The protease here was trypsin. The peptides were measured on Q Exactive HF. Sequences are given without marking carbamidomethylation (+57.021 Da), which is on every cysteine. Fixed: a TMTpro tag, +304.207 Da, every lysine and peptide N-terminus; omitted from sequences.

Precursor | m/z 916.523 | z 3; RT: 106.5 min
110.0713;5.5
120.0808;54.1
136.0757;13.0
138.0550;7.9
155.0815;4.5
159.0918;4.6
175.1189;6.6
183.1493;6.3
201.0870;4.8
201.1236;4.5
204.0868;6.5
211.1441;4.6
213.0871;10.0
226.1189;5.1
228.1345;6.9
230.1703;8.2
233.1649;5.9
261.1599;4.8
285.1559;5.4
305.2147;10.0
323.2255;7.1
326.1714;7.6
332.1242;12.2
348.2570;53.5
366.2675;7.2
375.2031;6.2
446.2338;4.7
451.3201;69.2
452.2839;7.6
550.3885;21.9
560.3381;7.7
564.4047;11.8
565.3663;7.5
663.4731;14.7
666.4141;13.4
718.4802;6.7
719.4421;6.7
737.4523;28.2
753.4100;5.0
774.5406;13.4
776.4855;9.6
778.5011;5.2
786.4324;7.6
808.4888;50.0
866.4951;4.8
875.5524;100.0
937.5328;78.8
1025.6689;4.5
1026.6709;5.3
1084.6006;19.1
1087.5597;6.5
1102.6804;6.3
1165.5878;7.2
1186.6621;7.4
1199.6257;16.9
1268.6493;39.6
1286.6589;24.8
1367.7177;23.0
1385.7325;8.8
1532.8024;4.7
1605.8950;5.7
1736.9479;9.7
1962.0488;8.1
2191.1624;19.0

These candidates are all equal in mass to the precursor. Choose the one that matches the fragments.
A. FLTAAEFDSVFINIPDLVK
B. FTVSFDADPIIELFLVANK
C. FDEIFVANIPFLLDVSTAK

Answer: A
Ion types: b and y; matched: 17 for A, 3 for B and 2 for C.

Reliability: near certain
Explained peaks: 120.0808 [F immonium]; 183.1493 [IP-CO internal]; 201.0870 [AE internal]; 211.1441 [IP internal]; 213.0871 [PD internal]; 228.1345 [IN internal]; 233.1649 [FI-CO internal]; 261.1599 [FI internal]; 305.2147 [intact tag]; 326.1714 [IPD internal]; 375.2031 [FIN internal]; 451.3201 [y1]; 452.2839 [b1]; 550.3885 [y2]; 565.3663 [b2]; 663.4731 [y3]; 666.4141 [b3]; 719.4421 [b4-H2O]; 737.4523 [b4]; 778.5011 [y4]; 808.4888 [b5]; 875.5524 [y5]; 937.5328 [b6]; 1084.6006 [b7]; 1102.6804 [y7]; 1199.6257 [b8]; 1268.6493 [b9-H2O]; 1286.6589 [b9]; 1367.7177 [b10-H2O]; 1385.7325 [b10]; 1532.8024 [b11]